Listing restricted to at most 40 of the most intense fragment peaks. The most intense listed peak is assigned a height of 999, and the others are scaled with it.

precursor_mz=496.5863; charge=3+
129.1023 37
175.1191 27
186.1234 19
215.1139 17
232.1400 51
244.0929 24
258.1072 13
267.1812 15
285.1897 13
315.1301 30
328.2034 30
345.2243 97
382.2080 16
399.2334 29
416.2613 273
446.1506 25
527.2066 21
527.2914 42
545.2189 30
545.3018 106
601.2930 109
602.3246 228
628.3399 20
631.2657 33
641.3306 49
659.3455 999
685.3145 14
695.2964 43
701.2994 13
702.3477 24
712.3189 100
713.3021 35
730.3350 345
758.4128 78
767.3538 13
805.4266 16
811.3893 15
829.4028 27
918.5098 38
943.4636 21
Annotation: y1+ +R 175.1191; y2+ +G 232.1400; y3+ +L 345.2243; y4+ +A 416.2613; y5+ +E 545.3018; y6+ +G 602.3246; y7+ +G 659.3455; y8+ +V 758.4128; b2+ +GK 186.1234; b3+ +V 285.1897; b4+ +N 399.2334; b6+ +SD 601.2930; b7+ +E 730.3350; b8+ +V 829.4028; y2-NH3+ 215.1139; y5-H2O+ 527.2914; y7-H2O+ 641.3306; b3-H2O+ 267.1812; b4-NH3+ 382.2080; b7-H2O+ 712.3189; b7-NH3+ 713.3021; b8-H2O+ 811.3893; GGE internal 244.0929; GEA internal 258.1072; GGEA internal 315.1301; NSDE internal 446.1506
Candidate sequences:
#1 GKVNSDEVGGEALGR, probability 99%
Precursor mass error: -0.3 ppm
Intensity explained: 89%
Bonds covered: 12 of 14
Precursor neutral mass: 1486.737 Da
Specificity: one end was not made by the enzyme

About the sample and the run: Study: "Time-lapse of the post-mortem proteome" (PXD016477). The origin of the sample is Mus musculus. Recorded for this sample: strain: CBB6F1; material: mandible (dentary); genotype: wild type; treatment: post-mortem at 21 °C; time: 24 h post-mortem. Proteins were subjected to digestion with trypsin. The instrument in this experiment was Q Exactive.